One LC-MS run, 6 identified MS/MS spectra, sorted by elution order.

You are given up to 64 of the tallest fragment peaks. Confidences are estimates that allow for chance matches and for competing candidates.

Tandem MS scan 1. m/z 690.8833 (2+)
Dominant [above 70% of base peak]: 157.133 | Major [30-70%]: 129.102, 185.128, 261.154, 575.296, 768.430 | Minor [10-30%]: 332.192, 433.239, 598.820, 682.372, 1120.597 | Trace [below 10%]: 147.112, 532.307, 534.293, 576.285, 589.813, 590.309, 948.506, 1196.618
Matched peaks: y1+ (147.112) | y2+ (261.154) | y3+ (332.192) | y4+ (433.239) | y5+ (532.307) | y7+ (768.430) | y10++ (534.293) | y11+ (1196.618) | y11++ (598.820) | b2+ (185.128) | b11+ (1120.597) | y1-H2O+ (129.102) | y11-H2O++ (589.813) | y11-NH3++ (590.309) | a2+ (157.133) | p-NH3++ (682.372)
Shortlist:
  AIENGKHVVTANK, probability 99%
Protein match: Homoserine dehydrogenase (hom, Q88MU8)

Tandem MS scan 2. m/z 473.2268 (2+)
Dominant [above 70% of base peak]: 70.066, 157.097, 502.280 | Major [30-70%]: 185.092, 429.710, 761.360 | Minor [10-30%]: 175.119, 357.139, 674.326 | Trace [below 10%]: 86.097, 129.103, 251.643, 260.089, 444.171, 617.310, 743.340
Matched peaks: y1+ (175.119) | y4+ (502.280) | y4++ (251.643) | y5+ (617.310) | y6+ (674.326) | y7+ (761.360) | y8++ (429.710) | b2+ (185.092) | b5+ (444.171) | a2+ (157.097) | int SGD (260.089) | int PSGD (357.139) | Imm-P (70.066)
Shortlist:
  SPSGDPVMR, probability 99%
Protein match: DUF3313 domain-containing protein (PP_3145, Q88I56)

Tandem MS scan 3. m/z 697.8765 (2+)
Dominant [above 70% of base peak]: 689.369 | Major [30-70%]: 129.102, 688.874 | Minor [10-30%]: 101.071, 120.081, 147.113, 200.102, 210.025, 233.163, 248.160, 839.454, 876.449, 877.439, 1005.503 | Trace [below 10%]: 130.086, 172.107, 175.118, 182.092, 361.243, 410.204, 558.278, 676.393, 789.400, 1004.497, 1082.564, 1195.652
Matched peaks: y1+ (147.113) | y2+ (248.160) | y3+ (361.243) | y6+ (676.393) | y7+ (839.454) | y9+ (1082.564) | y10+ (1195.652) | b2+ (200.102) | y1-H2O+ (129.102) | y1-NH3+ (130.086) | b2-H2O+ (182.092) | b4-H2O+ (410.204) | a1+ (101.071) | a2+ (172.107) | p-H2O++ (688.874) | p-NH3++ (689.369)
Shortlist:
  QALDKYTVDLTK, probability 99%
Protein match: Chaperone protein ClpB (clpB, Q88Q71)

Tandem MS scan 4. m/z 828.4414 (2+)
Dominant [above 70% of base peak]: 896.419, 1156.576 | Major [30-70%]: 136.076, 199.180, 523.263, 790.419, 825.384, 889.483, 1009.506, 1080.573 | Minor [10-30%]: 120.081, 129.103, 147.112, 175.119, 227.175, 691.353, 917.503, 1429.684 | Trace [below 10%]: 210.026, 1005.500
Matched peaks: y1+ (175.119) | y7+ (825.384) | y8+ (896.419) | y9+ (1009.506) | y10+ (1156.576) | b2+ (227.175) | a2+ (199.180) | Imm-F (120.081) | Imm-Y (136.076)
Shortlist:
  LLSSVFIASQNYGTR, probability 90%
Protein match: NRDE family protein (PP_5144, Q88CN6)

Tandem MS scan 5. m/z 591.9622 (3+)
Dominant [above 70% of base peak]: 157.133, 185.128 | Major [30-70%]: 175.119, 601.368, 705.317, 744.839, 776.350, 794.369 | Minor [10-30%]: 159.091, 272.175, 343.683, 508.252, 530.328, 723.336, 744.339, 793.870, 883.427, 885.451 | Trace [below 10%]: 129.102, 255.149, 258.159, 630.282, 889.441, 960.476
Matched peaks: y1+ (175.119) | y6+ (705.317) | y7+ (776.350) | y8+ (889.441) | y9+ (960.476) | b5+ (630.282) | b8+ (885.451) | a2+ (258.159) | Imm-W (159.091)
Shortlist:
  WVESQIAALASEQADR, probability 90%
Protein match: OmpA family protein (PP_4198, Q88FA0)

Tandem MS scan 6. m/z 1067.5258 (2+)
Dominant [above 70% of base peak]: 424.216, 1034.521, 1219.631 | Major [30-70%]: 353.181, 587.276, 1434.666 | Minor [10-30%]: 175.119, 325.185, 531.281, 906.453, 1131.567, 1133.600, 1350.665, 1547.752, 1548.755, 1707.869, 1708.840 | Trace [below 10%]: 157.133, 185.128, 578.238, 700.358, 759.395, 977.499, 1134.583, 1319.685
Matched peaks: y1+ (175.119) | y4+ (531.281) | y6+ (759.395) | y7+ (906.453) | y8+ (977.499) | y9+ (1034.521) | y10+ (1133.600) | y12+ (1319.685) | y13+ (1434.666) | y14+ (1547.752) | b4+ (353.181) | b5+ (424.216) | b6+ (587.276) | b7+ (700.358) | a4+ (325.185) | y14+ M+1 (1548.755)
Shortlist:
  [Gln->pyro-Glu]-QAAVAYLDDAVGAFLDNLER, probability 99%
Protein match: Sulfatase domain protein (PP_2852, Q88IZ7)

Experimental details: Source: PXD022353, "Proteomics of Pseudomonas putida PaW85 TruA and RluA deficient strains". Species of origin: Pseudomonas putida KT2440. Conditions of this sample: strain: PaW85 (KT2440 isogenic); material: whole cells; genotype: truA deletion; medium: M9 glucose + casamino acids; time: mid-log phase. The digestion used trypsin. Analysis was carried out on LTQ Orbitrap XL.